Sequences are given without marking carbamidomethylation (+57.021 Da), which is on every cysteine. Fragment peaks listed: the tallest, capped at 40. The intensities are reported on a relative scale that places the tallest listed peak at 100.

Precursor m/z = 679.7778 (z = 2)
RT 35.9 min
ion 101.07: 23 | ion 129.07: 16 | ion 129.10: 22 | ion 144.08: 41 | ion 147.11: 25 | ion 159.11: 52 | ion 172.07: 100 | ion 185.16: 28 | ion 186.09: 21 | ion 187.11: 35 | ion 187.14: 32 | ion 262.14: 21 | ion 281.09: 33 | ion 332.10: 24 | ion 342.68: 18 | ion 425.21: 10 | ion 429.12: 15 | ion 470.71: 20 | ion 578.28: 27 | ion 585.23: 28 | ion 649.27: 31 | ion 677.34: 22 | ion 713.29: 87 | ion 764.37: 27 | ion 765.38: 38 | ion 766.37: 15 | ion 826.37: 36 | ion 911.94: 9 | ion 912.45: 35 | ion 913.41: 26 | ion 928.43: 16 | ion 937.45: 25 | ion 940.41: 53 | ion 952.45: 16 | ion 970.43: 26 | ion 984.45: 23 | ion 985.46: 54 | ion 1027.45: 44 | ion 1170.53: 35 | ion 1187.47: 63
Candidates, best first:
- [Carbamyl]-QCGGSLGACYDK	secure, 99%
Chemical formula: C53H83N17O21S2 | Monoisotopic mass: 1357.5391 Da | Mass error: +1.4 ppm | Intensity explained: 48% | Backbone bonds with an ion: 10 of 11 | From protein: B-cell lymphoma/leukemia 11B (BCL11B, Q9C0K0) | Species: Homo sapiens | Neutral mass: 1357.541 Da | Stretches of unproven order: G7-A8
Identified fragments: Q immonium 101.07, internal GA 129.07, y1-H2O 129.10, a1 144.08, y1 147.11, b1 172.07, y2 262.14, b2 332.10, y3 425.21, b4-NH3 429.12, y4 585.23, y6 713.29, y7 826.37, y8 913.41, y9 970.43, y10 1027.45, y11 1187.47

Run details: Source species: Homo sapiens. Digested with trypsin. Fragmentation type: HCD.